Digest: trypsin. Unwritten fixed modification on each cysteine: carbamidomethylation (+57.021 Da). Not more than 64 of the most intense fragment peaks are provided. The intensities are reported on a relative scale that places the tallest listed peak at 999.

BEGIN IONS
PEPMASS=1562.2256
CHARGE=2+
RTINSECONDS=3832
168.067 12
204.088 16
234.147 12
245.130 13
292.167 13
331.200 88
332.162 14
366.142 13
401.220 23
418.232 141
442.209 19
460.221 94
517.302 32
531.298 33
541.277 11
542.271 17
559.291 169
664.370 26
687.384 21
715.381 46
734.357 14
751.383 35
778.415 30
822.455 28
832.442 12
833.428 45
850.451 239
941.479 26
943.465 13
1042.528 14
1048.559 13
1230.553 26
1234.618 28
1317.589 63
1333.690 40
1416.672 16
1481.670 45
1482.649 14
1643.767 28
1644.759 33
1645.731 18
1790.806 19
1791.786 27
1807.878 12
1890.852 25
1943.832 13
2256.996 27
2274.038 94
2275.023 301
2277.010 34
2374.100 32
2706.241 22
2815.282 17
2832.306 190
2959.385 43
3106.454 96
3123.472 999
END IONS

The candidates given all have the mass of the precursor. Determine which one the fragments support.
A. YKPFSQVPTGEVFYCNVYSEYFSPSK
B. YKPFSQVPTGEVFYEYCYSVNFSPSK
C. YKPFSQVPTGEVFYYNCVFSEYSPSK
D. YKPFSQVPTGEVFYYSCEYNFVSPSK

It's D: YKPFSQVPTGEVFYYSCEYNFVSPSK. Totals of matched b and y ions: 14 for A, 15 for B, 15 for C and 18 for D.

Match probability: 0.99
Labelled peaks:
| m/z | ion |
|---|---|
| 234.147 | y2 |
| 331.200 | y3 |
| 418.232 | y4 |
| 517.302 | y5 |
| 664.370 | y6 |
| 778.415 | y7 |
| 941.479 | y8 |
| 1230.553 | y10 |
| 1317.589 | y11 |
| 2274.038 | y19 |
| 2832.306 | y24 |
| 292.167 | b2 |
| 751.383 | b6 |
| 850.451 | b7 |
| 1048.559 | b9 |
| 1234.618 | b11 |
| 1333.690 | b12 |
| 2706.241 | b22 |
| 2256.996 | y19-NH3 |
| 2815.282 | y24-NH3 |
| 734.357 | b6-NH3 |
| 832.442 | b7-H2O |
| 833.428 | b7-NH3 |
| 822.455 | a7 |
| 3123.472 | precursor |
| 332.162 | int(PFS) |
| 460.221 | int(PFSQ) |
| 559.291 | int(PFSQV) |